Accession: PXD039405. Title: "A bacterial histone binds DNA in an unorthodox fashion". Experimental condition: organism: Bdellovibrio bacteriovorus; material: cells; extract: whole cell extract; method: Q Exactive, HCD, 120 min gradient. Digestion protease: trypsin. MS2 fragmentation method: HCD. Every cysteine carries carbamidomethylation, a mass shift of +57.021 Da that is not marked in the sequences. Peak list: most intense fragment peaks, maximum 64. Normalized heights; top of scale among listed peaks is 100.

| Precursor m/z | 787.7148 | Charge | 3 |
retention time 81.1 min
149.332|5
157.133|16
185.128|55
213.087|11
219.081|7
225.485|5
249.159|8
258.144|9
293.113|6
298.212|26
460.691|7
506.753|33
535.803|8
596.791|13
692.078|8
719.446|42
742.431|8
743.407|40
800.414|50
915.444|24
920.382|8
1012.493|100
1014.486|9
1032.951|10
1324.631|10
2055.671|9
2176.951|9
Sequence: LALYEM(ox)GKDPTNPDGPEEIQK
Reliability: 90%
Chemical formula: C102H161N25O37S
Monoisotopic mass: 2360.1206 Da
Error: +0.8 ppm
Protein's organism: Bdellovibrio bacteriovorus
Observed mass: 2360.123 Da
Residues whose order the peaks leave open: L1-A2, Y4-D9, P10-N12, G15-K21
Marked peaks:
157.133	a2+
185.128	b2+
213.087	int. DP
258.144	y2-NH3+
293.113	int. YE
298.212	b3+
506.753	y9++
800.414	y7+
915.444	y8+
1012.493	y9+
1324.631	y12+